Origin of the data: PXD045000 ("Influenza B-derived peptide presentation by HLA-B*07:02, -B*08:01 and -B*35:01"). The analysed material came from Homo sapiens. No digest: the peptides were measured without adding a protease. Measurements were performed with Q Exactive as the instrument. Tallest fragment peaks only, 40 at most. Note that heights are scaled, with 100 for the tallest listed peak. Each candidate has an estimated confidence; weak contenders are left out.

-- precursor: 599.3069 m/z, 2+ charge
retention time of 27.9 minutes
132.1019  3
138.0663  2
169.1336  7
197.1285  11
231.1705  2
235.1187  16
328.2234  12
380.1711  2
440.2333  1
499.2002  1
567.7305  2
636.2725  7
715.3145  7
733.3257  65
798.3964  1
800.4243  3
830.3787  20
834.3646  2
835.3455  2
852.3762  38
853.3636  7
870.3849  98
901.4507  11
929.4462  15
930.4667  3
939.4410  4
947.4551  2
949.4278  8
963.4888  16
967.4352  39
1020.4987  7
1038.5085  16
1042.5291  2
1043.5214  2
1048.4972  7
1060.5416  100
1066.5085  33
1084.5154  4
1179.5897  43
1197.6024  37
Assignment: HPYRNSDPVI (prob. 99%)
Modifications: none
Molecular formula: C53H80N16O16
Mass error: +4.5 ppm
Taxon: Homo sapiens
Precursor neutral mass: 1196.599 Da
Stretches of unproven order: R4-D7
Ions assigned:
y9: 1060.5416
b7: 870.3849
internal-PYRNSD: 733.3257
b8: 967.4352
b7-H2O: 852.3762
prec: 1197.6024
b9: 1066.5085
b2: 235.1187
y8: 963.4888
a9: 1038.5085
y3: 328.2234
internal-PV: 197.1285
b8-H2O: 949.4278
internal-PV-CO: 169.1336
b9-H2O: 1048.4972
b7-NH3: 853.3636
a8: 939.4410
y1: 132.1019
y7: 800.4243
b3-H2O: 380.1711
y2: 231.1705
y9-NH3: 1043.5214
y9-H2O: 1042.5291